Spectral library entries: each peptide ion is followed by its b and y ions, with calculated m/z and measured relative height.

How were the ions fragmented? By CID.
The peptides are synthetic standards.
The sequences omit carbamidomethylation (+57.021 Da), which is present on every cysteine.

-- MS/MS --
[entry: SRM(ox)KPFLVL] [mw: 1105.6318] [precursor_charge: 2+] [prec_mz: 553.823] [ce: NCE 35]
488.276(100) = b8++
438.742(26) = b7++
519.271(9) = b4+
876.476(5) = b7+
763.392(4) = b6+
588.376(3) = y5+
231.170(2) = y2+
382.200(2) = b6++
244.140(2) = b2+
391.176(1) = b3+
863.506(1) = y7+
344.254(1) = y3+
510.307(1) = y8++
491.323(1) = y4+
716.471(1) = y6+
975.544(1) = b8+
616.324(1) = b5+
260.139(1) = b4++

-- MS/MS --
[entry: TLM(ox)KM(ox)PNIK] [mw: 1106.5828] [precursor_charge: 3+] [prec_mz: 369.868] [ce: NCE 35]
447.233(100) = y7++
215.139(15) = b2+
503.775(15) = y8++
471.293(13) = y4+
490.269(4) = b4+
319.156(3) = b5++
618.328(2) = y5+
481.246(2) = b8++
236.150(1) = y4++
309.668(1) = y5++
147.113(1) = y1+
424.704(1) = b7++
374.240(1) = y3+
260.197(1) = y2+
362.174(1) = b3+
637.305(1) = b5+
245.638(1) = b4++
746.423(1) = y6+
848.400(1) = b7+
734.358(1) = b6+

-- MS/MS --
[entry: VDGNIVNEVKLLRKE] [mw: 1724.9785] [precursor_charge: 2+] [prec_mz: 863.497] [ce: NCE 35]
756.449(100) = y13++
789.970(43) = b14++
1128.674(23) = y9+
1227.742(17) = y10+
658.425(14) = y5+
786.520(13) = y6+
885.588(11) = y7+
545.341(8) = y4+
725.922(7) = b13++
432.257(7) = y3+
1014.631(6) = y8+
813.962(6) = y14++
841.405(5) = b8+
1294.737(5) = b12+
1181.652(4) = b11+
614.375(4) = y10++
670.917(4) = y11++
940.473(3) = b9+
499.251(3) = b5+
1450.838(2) = b13+
727.938(2) = y12++
564.840(2) = y9++
598.320(2) = b6+
386.167(2) = b4+
1340.826(2) = y11+
1068.568(1) = b10+
712.362(1) = b7+
276.155(1) = y2+
443.298(1) = y7++
591.330(1) = b11++
1511.890(1) = y13+
1626.917(1) = y14+
272.124(1) = b3+
1454.869(1) = y12+

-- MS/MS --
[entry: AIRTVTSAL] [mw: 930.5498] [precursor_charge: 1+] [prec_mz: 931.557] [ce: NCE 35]
800.462(100) = b8+
747.436(42) = y7+
729.425(35) = b7+
341.230(31) = b3+
442.277(22) = b4+
642.393(10) = b6+
541.346(10) = b5+
860.520(9) = y8+
591.335(4) = y6+
490.287(4) = y5+
391.219(3) = y4+
290.171(1) = y3+

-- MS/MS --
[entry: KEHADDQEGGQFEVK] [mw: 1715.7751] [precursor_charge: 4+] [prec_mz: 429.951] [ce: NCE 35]
522.292(100) = y4+
598.252(41) = b11++
477.202(39) = b8++
399.171(37) = b11+++
337.477(36) = b9+++
534.223(36) = b10++
505.712(31) = b9++
412.680(31) = b7++
318.470(24) = b8+++
356.484(24) = b10+++
524.230(21) = b14+++
375.224(19) = y3+
261.650(19) = y4++
382.701(17) = y7++
325.679(17) = y5++
736.308(17) = b13++
650.351(14) = y5+
354.190(14) = y6++
707.372(14) = y6+
246.181(12) = y2+
147.113(10) = y1+
764.394(9) = y7+
671.787(6) = b12++
491.208(5) = b13+++
348.651(3) = b6++
448.193(2) = b12+++
395.204(2) = b3+
447.222(2) = y8++
487.220(2) = y13+++
511.251(1) = y9++
258.145(1) = b2+
696.295(1) = b6+
581.268(1) = b5+
466.241(1) = b4+
188.116(1) = y3++
275.456(1) = b7+++
824.353(1) = b7+
132.406(1) = b3+++
156.085(1) = b4+++
198.106(1) = b3++
661.797(1) = y12++
194.427(1) = b5+++

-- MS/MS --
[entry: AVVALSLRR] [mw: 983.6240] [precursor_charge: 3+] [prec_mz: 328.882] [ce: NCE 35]
407.767(100) = y7++
171.113(15) = b2+
457.301(12) = y8++
358.232(11) = y6++
322.714(3) = y5++
270.181(2) = b3+
175.119(1) = y1+
341.218(1) = b4+
266.172(1) = y4++
405.763(1) = b8++
444.304(1) = y3+
454.302(1) = b5+
331.220(1) = y2+
166.114(1) = y2++
654.419(1) = b7+
531.336(1) = y4+

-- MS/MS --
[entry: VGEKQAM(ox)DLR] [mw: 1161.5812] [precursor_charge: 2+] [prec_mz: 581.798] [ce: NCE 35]
550.265(100) = y4+
288.203(18) = y2+
749.361(15) = y6+
875.393(14) = b8+
621.302(12) = y5+
532.264(12) = y9++
439.232(9) = y7++
542.293(7) = b5+
494.742(4) = b9++
503.753(4) = y8++
988.477(4) = b9+
414.235(4) = b4+
877.456(2) = y7+
403.230(2) = y3+
175.119(2) = y1+
613.330(2) = b6+
760.366(2) = b7+
286.140(2) = b3+
1006.499(1) = y8+
438.200(1) = b8++
311.155(1) = y5++
375.184(1) = y6++
1063.520(1) = y9+
307.169(1) = b6++

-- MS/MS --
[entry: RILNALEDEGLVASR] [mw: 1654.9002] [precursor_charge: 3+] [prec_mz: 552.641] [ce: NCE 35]
612.833(100) = b11++
432.257(93) = y4+
662.367(89) = b12++
697.886(80) = b13++
333.188(77) = y3+
602.362(53) = y6+
527.780(38) = b9++
262.151(37) = y2+
741.402(20) = b14++
568.357(18) = b5+
681.441(18) = b6+
810.483(16) = b7+
1111.574(13) = b10+
846.432(12) = y8+
405.745(12) = b7++
545.341(12) = y5+
556.291(11) = b10++
463.259(11) = b8++
341.224(8) = b6++
975.474(8) = y9+
423.719(7) = y8++
731.405(6) = y7+
488.241(6) = y9++
175.119(5) = y1+
497.319(4) = b4+
925.510(4) = b8+
383.277(4) = b3+
1224.658(3) = b11+
284.682(2) = b5++
273.174(2) = y5++
1054.553(2) = b9+
637.323(1) = y12++
366.206(1) = y7++
216.632(1) = y4++
580.301(1) = y11++
270.192(1) = b2+
693.865(1) = y13++
750.407(1) = y14++
249.163(1) = b4++
1088.558(1) = y10+
167.098(1) = y3++
192.142(1) = b3++
1394.764(1) = b13+

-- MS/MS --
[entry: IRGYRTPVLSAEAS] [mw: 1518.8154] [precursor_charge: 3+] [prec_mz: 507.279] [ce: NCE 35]
707.894(100) = b13++
672.375(77) = b12++
472.277(57) = b8++
607.854(14) = b11++
572.335(5) = b10++
528.819(4) = b9++
270.192(4) = b2+
177.087(3) = y2+
464.199(1) = y5+
577.283(1) = y6+
490.277(1) = b4+
374.217(1) = b6++
306.130(1) = y3+
323.693(1) = b5++
377.167(1) = y4+
422.743(1) = b7++
646.378(1) = b5+
844.479(1) = b7+
515.780(1) = y10++
597.312(1) = y11++
327.214(1) = b3+
747.426(1) = b6+
874.452(1) = y9+
773.404(1) = y8+
943.547(1) = b8+
1143.663(1) = b10+

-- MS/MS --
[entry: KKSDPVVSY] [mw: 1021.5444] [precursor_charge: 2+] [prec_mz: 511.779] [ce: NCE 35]
754.446(100) = b7+
269.113(69) = y2+
459.256(43) = b4+
421.243(35) = b8++
564.303(35) = y5+
655.377(28) = b6+
182.081(21) = y1+
841.478(14) = b8+
368.182(10) = y3+
377.727(9) = b7++
894.457(6) = y8+
328.192(2) = b6++
257.197(2) = b2+
766.362(1) = y7+
679.330(1) = y6+
344.229(1) = b3+
556.309(1) = b5+
467.250(1) = y4+
230.132(1) = b4++

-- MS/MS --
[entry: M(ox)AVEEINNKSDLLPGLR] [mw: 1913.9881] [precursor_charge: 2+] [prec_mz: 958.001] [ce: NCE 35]
442.277(100) = y4+
917.403(77) = b8+
668.445(56) = y6+
1226.685(52) = y11+
870.504(51) = y8+
1473.725(39) = b13+
1247.557(32) = b11+
1339.769(28) = y12+
555.361(24) = y5+
1112.642(20) = y10+
998.599(18) = y9+
783.472(18) = y7+
799.431(16) = y14++
1468.812(15) = y13+
734.910(15) = y13++
1597.854(13) = y14+
848.965(13) = y15++
1360.641(12) = b12+
884.484(12) = y16++
803.360(7) = b7+
689.317(7) = b6+
576.233(6) = b5+
1740.884(6) = b16+
670.388(6) = y12++
1045.498(5) = b9+
1132.530(5) = b10+
318.148(4) = b3+
447.191(4) = b4+
814.403(3) = b15++
345.224(3) = y3+
737.366(3) = b13++
613.846(2) = y11++
1696.923(2) = y15+
624.282(2) = b11++
1570.778(2) = b14+
523.253(1) = b9++
1767.960(1) = y16+
1627.800(1) = b15+
288.203(1) = y2+

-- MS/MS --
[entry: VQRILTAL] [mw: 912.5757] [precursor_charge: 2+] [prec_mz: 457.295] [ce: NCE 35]
610.404(100) = b5+
391.748(80) = b7++
711.451(71) = b6+
782.488(55) = b7+
203.139(37) = y2+
304.187(37) = y3+
686.456(35) = y6+
384.235(22) = b3+
497.319(17) = b4+
228.134(14) = b2+
530.355(10) = y5+
356.229(10) = b6++
417.271(9) = y4+
814.515(5) = y7+
132.102(5) = y1+
407.761(3) = y7++
249.163(1) = b4++